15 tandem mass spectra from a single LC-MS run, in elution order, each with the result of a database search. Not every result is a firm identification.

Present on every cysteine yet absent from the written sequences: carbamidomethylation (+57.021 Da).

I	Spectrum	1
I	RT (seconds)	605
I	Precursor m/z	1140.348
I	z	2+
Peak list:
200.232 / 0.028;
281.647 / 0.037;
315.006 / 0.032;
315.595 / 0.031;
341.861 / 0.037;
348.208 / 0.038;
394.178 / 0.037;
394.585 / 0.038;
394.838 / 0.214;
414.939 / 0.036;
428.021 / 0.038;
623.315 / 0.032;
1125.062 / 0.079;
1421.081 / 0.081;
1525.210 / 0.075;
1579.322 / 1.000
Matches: not identified

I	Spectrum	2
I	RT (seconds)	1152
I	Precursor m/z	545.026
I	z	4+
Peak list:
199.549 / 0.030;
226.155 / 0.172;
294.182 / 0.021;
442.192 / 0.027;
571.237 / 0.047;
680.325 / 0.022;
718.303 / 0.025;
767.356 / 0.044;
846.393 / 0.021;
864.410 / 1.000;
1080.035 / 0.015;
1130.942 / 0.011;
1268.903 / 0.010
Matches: unidentified

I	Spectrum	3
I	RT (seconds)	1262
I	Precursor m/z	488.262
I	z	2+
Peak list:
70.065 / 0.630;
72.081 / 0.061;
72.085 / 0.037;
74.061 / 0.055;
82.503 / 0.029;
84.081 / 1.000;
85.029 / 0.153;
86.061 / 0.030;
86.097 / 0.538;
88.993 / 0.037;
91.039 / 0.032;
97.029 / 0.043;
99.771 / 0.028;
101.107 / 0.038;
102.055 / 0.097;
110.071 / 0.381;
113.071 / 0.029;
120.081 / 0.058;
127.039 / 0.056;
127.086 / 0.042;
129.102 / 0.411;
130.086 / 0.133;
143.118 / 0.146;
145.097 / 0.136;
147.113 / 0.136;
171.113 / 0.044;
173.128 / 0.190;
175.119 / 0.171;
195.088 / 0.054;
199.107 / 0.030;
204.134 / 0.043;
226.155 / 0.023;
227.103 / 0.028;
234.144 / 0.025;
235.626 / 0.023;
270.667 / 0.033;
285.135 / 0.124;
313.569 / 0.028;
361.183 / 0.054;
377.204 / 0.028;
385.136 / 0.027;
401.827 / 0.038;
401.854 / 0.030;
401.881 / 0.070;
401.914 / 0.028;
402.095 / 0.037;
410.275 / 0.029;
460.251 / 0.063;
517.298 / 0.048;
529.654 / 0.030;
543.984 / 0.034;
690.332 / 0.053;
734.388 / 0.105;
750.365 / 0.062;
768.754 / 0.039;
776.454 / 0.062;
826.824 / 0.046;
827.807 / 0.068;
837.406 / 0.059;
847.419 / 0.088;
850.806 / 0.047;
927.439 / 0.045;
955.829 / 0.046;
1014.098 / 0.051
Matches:
- KPEMLTEK | 0.45
Interpreted peaks:
ion	m/z
y1 +K	147.113
y3 +TE	377.204
y6 +EML	750.365
y7 +P	847.419
b2 +KP	226.155
y1-H2O	129.102
y1-NH3	130.086
a1	101.107
imm P	70.065
imm T	74.061
imm K-NH3	84.081
imm L/I	86.097
imm E	102.055

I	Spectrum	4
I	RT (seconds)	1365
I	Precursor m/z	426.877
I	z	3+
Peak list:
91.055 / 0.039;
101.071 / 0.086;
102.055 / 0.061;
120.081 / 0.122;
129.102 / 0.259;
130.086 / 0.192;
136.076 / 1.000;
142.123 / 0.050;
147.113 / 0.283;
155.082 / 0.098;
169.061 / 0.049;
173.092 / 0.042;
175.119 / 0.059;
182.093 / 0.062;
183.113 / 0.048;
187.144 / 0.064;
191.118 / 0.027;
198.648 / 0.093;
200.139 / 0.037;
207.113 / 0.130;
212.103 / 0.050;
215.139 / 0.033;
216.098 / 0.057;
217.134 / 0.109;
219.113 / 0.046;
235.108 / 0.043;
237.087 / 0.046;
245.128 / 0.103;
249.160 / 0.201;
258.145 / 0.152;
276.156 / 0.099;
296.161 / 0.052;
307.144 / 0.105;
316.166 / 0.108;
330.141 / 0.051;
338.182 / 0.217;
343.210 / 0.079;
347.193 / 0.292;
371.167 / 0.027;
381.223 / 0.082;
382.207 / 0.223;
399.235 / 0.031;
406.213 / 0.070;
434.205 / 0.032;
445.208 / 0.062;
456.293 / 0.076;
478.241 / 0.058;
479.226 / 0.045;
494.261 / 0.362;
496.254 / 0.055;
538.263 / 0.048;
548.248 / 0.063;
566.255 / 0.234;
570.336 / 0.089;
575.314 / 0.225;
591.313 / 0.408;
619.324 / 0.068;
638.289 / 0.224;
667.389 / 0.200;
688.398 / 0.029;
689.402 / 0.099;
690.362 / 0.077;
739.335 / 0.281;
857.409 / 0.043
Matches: no confident match

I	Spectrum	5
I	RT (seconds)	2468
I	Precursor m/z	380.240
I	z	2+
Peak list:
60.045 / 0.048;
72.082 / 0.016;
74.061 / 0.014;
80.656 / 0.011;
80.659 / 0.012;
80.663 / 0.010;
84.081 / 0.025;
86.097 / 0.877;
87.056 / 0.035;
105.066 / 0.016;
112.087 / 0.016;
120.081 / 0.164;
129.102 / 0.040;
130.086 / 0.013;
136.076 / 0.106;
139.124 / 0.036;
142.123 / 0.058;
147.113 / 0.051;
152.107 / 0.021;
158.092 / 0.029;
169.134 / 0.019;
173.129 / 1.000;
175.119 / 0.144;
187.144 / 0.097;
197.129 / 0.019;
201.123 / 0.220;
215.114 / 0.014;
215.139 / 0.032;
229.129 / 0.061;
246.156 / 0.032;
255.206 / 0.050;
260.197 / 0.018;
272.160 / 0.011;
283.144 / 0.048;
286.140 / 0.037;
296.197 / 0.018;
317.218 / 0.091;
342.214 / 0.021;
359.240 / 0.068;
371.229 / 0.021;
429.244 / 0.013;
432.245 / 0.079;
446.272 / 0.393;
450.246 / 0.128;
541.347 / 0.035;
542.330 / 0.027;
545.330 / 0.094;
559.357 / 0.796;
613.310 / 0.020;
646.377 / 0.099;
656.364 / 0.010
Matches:
- SILSIAR | 0.85
Mods: none | Cleavages seen: 5 of 6 | Species: Schistosoma mansoni
Interpreted peaks:
ion	m/z
y1 +R	175.119
y2 +A	246.156
y3 +I	359.240
y4 +S	446.272
y5 +L	559.357
b2 +SI	201.123
y1-NH3	158.092
y2-NH3	229.129
y3-NH3	342.214
y4-NH3	429.244
y5-H2O	541.347
y5-NH3	542.330
b3-H2O	296.197
a1	60.045
a2	173.129
int(SIA)	272.160
imm L/I	86.097
imm R-NH3	112.087

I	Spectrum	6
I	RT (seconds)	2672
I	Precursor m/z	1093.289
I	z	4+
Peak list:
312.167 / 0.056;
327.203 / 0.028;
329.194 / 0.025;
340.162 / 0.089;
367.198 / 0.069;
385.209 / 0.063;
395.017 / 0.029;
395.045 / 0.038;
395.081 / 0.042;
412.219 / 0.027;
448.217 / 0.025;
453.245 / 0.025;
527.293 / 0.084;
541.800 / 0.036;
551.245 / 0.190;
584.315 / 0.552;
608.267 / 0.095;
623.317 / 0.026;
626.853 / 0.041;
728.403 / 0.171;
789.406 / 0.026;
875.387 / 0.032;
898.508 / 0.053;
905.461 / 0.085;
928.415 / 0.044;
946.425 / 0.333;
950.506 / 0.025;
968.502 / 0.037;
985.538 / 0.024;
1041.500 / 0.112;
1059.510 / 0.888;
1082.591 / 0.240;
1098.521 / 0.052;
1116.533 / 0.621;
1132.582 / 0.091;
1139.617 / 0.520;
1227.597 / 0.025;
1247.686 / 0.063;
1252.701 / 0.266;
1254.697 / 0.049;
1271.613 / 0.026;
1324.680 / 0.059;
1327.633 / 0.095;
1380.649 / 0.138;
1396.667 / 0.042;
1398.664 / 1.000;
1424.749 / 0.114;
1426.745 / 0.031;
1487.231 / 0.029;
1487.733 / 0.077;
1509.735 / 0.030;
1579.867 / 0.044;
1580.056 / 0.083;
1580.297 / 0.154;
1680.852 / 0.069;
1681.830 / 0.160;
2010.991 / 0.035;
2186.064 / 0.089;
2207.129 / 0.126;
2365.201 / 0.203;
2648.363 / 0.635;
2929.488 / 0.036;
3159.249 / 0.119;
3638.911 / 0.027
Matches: unknown

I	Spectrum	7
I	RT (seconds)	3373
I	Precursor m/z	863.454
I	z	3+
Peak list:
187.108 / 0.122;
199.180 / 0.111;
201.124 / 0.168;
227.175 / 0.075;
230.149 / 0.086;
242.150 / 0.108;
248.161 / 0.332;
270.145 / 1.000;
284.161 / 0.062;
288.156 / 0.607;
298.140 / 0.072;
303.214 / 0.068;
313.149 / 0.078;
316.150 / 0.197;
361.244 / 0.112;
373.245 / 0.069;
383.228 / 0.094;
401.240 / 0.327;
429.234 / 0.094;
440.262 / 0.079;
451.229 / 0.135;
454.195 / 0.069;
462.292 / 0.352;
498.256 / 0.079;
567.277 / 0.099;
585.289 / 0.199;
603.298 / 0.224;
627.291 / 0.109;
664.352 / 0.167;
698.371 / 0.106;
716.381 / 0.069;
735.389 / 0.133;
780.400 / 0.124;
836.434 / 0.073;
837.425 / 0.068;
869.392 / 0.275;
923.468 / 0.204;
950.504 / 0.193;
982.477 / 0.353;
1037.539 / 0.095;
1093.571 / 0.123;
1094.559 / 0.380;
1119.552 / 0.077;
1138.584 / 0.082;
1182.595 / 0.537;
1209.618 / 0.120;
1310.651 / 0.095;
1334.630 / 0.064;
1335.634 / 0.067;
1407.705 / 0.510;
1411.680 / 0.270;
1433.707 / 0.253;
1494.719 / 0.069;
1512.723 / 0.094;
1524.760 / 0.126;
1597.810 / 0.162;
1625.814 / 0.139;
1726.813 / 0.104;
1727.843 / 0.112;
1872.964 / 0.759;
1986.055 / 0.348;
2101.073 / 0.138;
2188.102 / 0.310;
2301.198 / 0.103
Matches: unknown

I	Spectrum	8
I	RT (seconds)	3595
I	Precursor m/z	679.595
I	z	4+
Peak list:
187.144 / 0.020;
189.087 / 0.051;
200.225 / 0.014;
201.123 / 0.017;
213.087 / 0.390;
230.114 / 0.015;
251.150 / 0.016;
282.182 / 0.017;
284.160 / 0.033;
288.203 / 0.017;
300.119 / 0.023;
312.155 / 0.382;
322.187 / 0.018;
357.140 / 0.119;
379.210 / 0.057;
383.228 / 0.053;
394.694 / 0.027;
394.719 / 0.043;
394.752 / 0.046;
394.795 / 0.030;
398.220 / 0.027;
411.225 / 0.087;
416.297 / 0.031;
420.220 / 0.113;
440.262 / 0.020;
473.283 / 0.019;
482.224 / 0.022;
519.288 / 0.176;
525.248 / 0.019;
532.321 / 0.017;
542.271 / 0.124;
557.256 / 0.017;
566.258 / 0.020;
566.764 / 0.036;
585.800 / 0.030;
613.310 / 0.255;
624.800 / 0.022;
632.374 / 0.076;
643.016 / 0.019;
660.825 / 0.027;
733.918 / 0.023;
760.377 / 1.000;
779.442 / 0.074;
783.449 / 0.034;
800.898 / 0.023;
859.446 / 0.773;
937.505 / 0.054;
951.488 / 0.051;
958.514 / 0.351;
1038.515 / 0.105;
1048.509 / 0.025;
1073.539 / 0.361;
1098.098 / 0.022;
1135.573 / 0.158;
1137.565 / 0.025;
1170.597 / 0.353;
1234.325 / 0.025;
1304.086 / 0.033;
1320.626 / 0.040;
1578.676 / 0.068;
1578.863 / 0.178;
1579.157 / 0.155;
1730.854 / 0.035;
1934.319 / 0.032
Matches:
- TLTGHDHNVSSVAFLPSGDFLVSASR picked at isotope +1 | 0.90
Mods: none | Cleavages seen: 8 of 25
Interpreted peaks:
ion	m/z
y4	420.220
y5 +V	519.288
y6 +L	632.374
y7 +F	779.442
y9 +GD	951.488
y10 +S	1038.515
y11 +P	1135.573
b12++	624.800
b11-H2O++	566.258
a2	187.144
b11-H2O++ M+1	566.764

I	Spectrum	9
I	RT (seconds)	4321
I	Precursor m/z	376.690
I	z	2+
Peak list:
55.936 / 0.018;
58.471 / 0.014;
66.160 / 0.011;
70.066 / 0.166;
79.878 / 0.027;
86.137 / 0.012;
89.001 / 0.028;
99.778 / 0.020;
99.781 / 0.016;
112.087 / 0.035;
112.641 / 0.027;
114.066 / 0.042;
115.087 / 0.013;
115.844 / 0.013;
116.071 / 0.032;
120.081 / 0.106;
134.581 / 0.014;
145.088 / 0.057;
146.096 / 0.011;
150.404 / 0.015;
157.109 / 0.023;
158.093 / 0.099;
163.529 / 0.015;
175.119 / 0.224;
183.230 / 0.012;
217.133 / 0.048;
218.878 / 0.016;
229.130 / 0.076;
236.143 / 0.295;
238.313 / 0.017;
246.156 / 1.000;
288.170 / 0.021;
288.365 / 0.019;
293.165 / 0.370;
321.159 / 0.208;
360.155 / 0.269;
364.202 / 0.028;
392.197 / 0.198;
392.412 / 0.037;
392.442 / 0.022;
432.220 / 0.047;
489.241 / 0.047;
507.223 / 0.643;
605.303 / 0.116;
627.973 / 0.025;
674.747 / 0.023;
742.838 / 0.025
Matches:
- YVGEGAR picked at isotope +1 | 0.35
Interpreted peaks:
ion	m/z
y1 +R	175.119
y2 +A	246.156
y4 +EG	432.220
y5 +G	489.241
y1-H2O	157.109
y1-NH3	158.093
y2-NH3	229.130
imm R-NH3	112.087

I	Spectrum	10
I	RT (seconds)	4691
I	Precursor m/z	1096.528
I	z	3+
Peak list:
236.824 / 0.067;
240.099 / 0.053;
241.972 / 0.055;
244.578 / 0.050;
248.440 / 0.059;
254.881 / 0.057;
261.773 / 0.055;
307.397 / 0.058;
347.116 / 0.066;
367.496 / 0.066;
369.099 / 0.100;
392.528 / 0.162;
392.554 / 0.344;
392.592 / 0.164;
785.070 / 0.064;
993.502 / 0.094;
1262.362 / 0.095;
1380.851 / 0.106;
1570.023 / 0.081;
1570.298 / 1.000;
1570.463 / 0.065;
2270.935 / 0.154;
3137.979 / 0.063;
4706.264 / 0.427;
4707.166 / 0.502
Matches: no peptide assigned

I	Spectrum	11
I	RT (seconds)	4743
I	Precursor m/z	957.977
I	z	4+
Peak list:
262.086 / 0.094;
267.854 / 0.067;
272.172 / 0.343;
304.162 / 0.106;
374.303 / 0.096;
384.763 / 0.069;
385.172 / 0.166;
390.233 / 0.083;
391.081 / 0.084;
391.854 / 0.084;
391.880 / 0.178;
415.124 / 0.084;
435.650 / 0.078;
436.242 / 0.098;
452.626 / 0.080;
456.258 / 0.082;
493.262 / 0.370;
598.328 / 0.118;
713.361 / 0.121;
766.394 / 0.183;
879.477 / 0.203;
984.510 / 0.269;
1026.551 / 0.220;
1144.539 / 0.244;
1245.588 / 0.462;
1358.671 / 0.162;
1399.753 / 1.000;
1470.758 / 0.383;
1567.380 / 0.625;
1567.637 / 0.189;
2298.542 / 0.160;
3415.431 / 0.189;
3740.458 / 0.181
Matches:
- AYYSQACLLCPNNLRSLYGLLLTCSALDNHLSK | 0.60
Interpreted peaks:
ion	m/z
y5	598.328
y6 +D	713.361
y9 +SAL	984.510
y10 +C	1144.539
y11 +T	1245.588
y12 +L	1358.671

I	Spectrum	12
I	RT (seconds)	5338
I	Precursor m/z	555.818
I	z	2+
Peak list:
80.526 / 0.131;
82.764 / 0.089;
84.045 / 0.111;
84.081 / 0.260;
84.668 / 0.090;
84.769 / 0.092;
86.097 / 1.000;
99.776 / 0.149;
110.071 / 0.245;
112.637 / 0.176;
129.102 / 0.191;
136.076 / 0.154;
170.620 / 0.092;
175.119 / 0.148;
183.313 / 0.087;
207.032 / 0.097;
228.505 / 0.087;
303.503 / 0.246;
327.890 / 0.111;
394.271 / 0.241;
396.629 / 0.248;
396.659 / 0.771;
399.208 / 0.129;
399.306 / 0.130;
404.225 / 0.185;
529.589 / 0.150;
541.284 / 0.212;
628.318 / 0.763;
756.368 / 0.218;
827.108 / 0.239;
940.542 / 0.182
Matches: no confident match

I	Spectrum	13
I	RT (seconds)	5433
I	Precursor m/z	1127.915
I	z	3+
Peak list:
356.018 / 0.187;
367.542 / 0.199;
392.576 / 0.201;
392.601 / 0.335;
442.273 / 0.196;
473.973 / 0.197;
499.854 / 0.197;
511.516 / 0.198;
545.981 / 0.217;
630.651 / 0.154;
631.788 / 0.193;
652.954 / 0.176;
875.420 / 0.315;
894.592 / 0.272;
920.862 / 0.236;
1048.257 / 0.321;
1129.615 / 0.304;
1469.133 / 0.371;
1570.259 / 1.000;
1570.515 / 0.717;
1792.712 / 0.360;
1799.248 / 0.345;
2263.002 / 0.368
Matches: no reliable match

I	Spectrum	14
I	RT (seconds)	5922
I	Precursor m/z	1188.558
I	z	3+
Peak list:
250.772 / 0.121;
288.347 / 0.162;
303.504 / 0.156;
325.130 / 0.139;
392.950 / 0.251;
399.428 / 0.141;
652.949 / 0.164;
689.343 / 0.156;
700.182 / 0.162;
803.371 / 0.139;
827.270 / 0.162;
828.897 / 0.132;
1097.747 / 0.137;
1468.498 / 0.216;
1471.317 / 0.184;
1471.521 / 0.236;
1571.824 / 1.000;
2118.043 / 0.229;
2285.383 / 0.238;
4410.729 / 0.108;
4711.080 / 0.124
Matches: unidentified

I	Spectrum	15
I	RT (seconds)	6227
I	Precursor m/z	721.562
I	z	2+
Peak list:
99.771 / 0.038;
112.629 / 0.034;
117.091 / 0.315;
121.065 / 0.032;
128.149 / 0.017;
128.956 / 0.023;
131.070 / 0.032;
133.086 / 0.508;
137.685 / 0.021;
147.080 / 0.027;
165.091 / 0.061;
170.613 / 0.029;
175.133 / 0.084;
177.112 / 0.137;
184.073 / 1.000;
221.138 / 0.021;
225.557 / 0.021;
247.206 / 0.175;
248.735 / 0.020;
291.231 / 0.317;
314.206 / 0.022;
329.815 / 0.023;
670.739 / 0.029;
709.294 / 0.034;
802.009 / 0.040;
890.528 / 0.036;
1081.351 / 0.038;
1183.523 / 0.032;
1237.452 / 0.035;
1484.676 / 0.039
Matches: no reliable match

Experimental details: Organism(s): Schistosoma mansoni. Sample details: material: esophageal fragment; time: adult, 45 days after mouse infection. The peptides result from digestion with trypsin.